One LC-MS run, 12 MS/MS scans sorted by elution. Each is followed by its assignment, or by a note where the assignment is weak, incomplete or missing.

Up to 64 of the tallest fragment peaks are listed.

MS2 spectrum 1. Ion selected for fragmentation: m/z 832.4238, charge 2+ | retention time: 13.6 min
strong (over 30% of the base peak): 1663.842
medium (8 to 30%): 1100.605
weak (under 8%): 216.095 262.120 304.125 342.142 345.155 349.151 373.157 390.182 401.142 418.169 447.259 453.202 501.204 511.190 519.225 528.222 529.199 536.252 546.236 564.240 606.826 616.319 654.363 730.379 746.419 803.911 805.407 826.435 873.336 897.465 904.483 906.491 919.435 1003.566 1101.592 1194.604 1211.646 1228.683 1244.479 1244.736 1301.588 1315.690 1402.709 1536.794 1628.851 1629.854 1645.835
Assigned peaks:
mz,ion
262.120,b3
349.151,b4
418.169,b5-18
447.259,y5
546.236,b6-18
564.240,b6
730.379,y15^2+
746.419,y7
803.911,y16^2+
904.483,y9
1003.566,y10
1100.605,y11
1211.646,y12-17
1228.683,y12
1301.588,b13-17
1315.690,y13
1402.709,y14
1663.842,precursor
Plausible peptides:
1) GFGSSQPVASNK[Carbamidomethyl]TAAGK: 70%
Neutral mass: 1662.833 Da

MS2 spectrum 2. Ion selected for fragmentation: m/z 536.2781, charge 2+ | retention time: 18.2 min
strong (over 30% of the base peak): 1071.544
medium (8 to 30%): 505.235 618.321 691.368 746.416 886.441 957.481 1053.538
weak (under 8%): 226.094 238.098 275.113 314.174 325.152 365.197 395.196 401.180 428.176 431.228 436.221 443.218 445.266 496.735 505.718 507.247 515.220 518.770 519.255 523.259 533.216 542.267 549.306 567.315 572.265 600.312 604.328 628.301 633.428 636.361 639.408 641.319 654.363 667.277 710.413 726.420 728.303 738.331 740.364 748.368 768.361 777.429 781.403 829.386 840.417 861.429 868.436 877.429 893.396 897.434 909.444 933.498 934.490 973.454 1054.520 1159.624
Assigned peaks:
mz,ion
365.197,y6-17^2+
401.180,y3-17
431.228,y7^2+
436.221,b4-18
505.235,y4
549.306,b5-18
567.315,b5
600.312,y5-18
618.321,y5
746.416,y6
897.434,b8
1071.544,precursor
Plausible peptides:
1) IN[Ammonia-loss]DKLSQDR: 70%
Neutral mass: 1070.542 Da

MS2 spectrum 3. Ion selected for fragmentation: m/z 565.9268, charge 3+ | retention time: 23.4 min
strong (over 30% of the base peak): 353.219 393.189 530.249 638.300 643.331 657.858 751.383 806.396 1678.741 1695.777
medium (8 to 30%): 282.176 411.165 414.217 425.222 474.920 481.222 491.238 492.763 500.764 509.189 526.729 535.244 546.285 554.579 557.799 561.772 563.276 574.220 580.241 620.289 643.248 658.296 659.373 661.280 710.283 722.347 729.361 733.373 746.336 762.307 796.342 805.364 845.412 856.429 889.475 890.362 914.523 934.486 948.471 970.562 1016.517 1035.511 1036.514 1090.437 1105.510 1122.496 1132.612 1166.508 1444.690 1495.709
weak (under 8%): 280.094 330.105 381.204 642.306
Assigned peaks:
mz,ion
393.189,y3
411.165,b4
530.249,y4
561.772,y9^2+
574.220,b5
643.248,b6-18
643.331,y5
722.347,y12^2+
762.307,b7
806.396,y6
890.362,b8
1035.511,y8
1036.514,y8 isotope
1105.510,y9-17
1166.508,b10
Plausible peptides:
1) HN[Deamidated]GTYSTQYLHMSR: 98%
PTMs: deamidation on N2
Theoretical neutral mass: 1694.7471 Da
Precursor error: +6.8 ppm
Neutral mass: 1694.759 Da
Residues the ladder does not order: H1-N2, G3-T4, M12-R14

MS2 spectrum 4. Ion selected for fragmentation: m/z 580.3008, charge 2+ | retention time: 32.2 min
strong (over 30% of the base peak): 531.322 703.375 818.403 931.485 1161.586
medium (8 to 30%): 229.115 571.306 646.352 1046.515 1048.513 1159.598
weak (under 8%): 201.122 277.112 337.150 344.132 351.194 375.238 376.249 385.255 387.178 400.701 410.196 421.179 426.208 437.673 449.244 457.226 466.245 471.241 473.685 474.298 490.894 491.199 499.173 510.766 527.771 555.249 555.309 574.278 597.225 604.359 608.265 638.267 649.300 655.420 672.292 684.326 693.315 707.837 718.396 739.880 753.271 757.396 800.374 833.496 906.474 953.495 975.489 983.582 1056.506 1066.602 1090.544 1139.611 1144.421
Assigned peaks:
mz,ion
201.122,a2
229.115,b2
375.238,y3
400.701,y8-18^2+
457.226,b4
466.245,y9^2+
474.298,y4
531.322,y5
571.306,precursor-18^2+
646.352,y6
703.375,y7
800.374,y8-18
818.403,y8
931.485,y9
1046.515,y10
1159.598,precursor
Plausible peptides:
1) LDLDGDGVISR: 99%
PTMs: none
Theoretical neutral mass: 1158.5881 Da
Precursor error: -0.9 ppm
Neutral mass: 1158.587 Da
Cleavage: one end was not made by the enzyme
Residues the ladder does not order: I9-R11

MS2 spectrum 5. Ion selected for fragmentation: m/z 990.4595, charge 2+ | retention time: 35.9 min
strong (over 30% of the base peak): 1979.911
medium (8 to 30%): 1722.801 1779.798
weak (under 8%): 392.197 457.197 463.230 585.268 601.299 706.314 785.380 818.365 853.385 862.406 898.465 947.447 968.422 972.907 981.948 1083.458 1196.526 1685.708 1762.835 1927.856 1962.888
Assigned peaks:
mz,ion
392.197,y3
463.230,y4
706.314,y6
785.380,b9
853.385,y7
898.465,b10
968.422,y8
981.948,precursor-17^2+
1685.708,b17-17
1722.801,y16
1779.798,y17
1979.911,precursor
Plausible peptides:
1) SLGPGSTNALNDFNEANMK: 99%
PTMs: none
Theoretical neutral mass: 1978.9055 Da
Precursor error: -0.5 ppm
Neutral mass: 1978.904 Da
Cleavage: one end was not made by the enzyme
Residues the ladder does not order: S1-L2, P4-A9, N14-E15, N17-K19

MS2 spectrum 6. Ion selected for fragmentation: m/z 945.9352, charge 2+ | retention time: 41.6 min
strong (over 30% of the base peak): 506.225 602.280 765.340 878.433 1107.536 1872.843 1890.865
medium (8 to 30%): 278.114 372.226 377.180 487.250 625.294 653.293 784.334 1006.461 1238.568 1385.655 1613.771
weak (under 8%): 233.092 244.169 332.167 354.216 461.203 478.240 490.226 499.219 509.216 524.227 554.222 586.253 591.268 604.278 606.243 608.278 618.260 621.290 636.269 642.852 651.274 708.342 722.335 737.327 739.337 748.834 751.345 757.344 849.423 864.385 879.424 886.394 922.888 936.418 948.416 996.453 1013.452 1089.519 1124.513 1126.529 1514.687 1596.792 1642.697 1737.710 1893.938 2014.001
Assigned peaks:
mz,ion
244.169,y2
278.114,b2
354.216,y3-18
372.226,y3
377.180,b3
487.250,y4
506.225,b4
602.280,y5
636.269,b5-17
653.293,b5
748.834,y12-18^2+
765.340,y6
784.334,b6
864.385,y14^2+
878.433,y7
1013.452,b8
1089.519,y9-18
1107.536,y9
1126.529,b9
1238.568,y10
1385.655,y11
1514.687,y12
1613.771,y13
1890.865,precursor
Plausible peptides:
1) YNVEFMTQIYN[Deamidated]DQPK: 99%
PTMs: deamidation on N11
Theoretical neutral mass: 1889.8506 Da
Precursor error: +2.8 ppm
Neutral mass: 1889.856 Da
Residues the ladder does not order: T7-Q8, P14-K15

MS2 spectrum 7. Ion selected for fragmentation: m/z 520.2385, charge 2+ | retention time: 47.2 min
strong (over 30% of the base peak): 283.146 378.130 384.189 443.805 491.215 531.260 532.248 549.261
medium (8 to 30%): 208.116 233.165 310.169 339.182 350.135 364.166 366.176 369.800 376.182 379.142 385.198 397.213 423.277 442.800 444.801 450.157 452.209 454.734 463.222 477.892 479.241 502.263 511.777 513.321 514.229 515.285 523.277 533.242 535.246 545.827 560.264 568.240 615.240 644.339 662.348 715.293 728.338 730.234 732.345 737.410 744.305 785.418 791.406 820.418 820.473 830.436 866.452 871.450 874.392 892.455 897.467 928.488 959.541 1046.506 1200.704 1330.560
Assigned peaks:
mz,ion
350.135,a3
378.130,b3
384.189,PANT internal
452.209,y4
491.215,b4
531.260,y5-18
532.248,y5-17
549.261,y5
644.339,y6-18
662.348,y6
791.406,y7-18
874.392,b8
Plausible peptides:
1) DDFLPANTF: 95%
PTMs: none
Theoretical neutral mass: 1038.4658 Da
Precursor error: -3.2 ppm
Neutral mass: 1038.462 Da
Cleavage: one end was not made by the enzyme
Residues the ladder does not order: D1-F3, A6-T8

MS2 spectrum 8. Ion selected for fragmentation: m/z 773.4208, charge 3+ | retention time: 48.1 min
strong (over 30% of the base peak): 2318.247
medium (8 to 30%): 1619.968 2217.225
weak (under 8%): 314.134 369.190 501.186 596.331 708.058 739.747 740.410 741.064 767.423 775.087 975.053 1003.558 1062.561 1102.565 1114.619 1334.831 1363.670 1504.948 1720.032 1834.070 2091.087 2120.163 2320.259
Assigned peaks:
mz,ion
739.747,y21^3+
767.423,precursor-18^3+
975.053,y18^2+
1003.558,y19^2+
1334.831,y12
1504.948,y14
1619.968,y15
1834.070,y17
2120.163,y20
2217.225,y21
Plausible peptides:
1) TPNGDN[Deamidated]VDGIPVILSRPINLGR: 80%
Neutral mass: 2317.241 Da

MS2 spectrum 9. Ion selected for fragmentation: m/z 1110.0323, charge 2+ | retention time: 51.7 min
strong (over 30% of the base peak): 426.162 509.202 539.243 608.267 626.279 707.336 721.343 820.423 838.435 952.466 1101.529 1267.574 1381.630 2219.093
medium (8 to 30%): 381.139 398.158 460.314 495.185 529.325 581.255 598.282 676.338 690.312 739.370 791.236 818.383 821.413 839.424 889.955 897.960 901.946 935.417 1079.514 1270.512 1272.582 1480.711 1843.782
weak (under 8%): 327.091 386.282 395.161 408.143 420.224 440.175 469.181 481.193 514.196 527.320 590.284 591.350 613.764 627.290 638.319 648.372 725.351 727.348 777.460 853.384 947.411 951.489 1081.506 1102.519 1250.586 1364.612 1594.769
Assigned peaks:
mz,ion
327.091,b4
408.143,DYE internal
426.162,b5
460.314,y4
539.243,b6
591.350,y5
598.282,a7
608.267,b7-18
626.279,b7
648.372,y6
721.343,b8-18
739.370,b8
820.423,b9-18
838.435,b9
952.466,b10
1101.529,precursor-17^2+
1267.574,y11
1364.612,y12-17
1381.630,y12
1480.711,y13
1843.782,b18-17
Plausible peptides:
1) D[Dehydrated]GGDVISLVNPDDYEGMTVLK: 45%
2) DGGD[Dehydrated]VISLVNPDDYEGMTVLK: 45%
Neutral mass: 2218.050 Da

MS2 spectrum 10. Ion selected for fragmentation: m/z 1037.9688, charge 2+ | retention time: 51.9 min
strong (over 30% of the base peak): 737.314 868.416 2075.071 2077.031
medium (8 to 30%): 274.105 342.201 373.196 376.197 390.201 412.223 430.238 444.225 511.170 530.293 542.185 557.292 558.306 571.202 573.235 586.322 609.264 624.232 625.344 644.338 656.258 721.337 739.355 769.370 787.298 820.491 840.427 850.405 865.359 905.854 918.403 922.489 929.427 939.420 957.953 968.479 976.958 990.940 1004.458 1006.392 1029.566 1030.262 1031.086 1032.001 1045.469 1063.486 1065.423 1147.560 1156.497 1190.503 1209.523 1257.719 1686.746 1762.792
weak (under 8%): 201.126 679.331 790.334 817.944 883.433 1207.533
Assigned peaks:
mz,ion
201.126,a2
274.105,y3-17
342.201,b3
390.201,y4
571.202,YEYD internal
586.322,y6
739.355,b6
850.405,b7-18
868.416,b7
929.427,y10
1190.503,y12-17
1207.533,y12
Plausible peptides:
1) DLLSFYEYDGDNGPVVQGS: 85%
PTMs: none
Theoretical neutral mass: 2073.9167 Da
Precursor error: +3.0 ppm
Neutral mass: 2073.923 Da
Cleavage: one end was not made by the enzyme
Residues the ladder does not order: D1-L3, S4-Y6, Y8-D9, G10-G13, P14-V15, V16-S19

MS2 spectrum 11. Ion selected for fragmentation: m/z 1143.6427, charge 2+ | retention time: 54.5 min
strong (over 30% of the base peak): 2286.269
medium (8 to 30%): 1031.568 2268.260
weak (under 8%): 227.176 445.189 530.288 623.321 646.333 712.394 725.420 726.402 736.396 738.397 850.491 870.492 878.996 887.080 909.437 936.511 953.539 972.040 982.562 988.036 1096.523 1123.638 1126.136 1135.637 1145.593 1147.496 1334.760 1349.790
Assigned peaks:
mz,ion
227.176,b2
530.288,b5
623.321,y5
726.402,b7
736.396,y6
870.492,y16-17^2+
878.996,y16^2+
936.511,y8
953.539,b9
1031.568,y9-18
1123.638,b11
2286.269,precursor
Plausible peptides:
1) IITN[Deamidated]SPVVQGINISLLNTNFK: 85%
PTMs: deamidation on N4
Theoretical neutral mass: 2285.2631 Da
Precursor error: +3.4 ppm
Neutral mass: 2285.271 Da
Residues the ladder does not order: T3-S5, P6-V7, V8-Q9, G10-I11, N12-I13, S14-L15, N17-K21

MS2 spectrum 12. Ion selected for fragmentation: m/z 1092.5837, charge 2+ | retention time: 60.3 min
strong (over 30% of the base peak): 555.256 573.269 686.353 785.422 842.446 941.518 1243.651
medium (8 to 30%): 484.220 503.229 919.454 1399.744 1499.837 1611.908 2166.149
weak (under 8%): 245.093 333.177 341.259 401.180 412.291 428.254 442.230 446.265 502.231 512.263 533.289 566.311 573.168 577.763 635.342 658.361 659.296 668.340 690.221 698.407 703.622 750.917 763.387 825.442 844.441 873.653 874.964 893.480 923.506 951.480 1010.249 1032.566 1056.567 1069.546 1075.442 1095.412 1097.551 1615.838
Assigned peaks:
mz,ion
245.093,b2
333.177,y3
401.180,b4
428.254,y4-18
446.265,y4
484.220,b5-18
502.231,b5
533.289,y5
555.256,b6-18
573.269,b6
658.361,a7
668.340,b7-18
686.353,b7
763.387,y7
785.422,b8
842.446,b9
844.441,y8-18
923.506,b10-18
941.518,b10
1032.566,y10
1243.651,y12
1399.744,y14
1611.908,y16
Plausible peptides:
1) FN[Ammonia-loss]GVTALVGVPNIGVETSIGEK: 70%
Neutral mass: 2183.153 Da

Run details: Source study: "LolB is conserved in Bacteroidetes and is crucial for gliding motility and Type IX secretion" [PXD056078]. Sample from Flavobacterium johnsoniae. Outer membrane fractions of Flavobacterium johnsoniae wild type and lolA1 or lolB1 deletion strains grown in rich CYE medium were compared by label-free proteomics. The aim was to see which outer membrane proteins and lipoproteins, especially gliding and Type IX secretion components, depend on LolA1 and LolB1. Proteins were subjected to digestion with trypsin. The mass spectrometer was timsTOF Pro.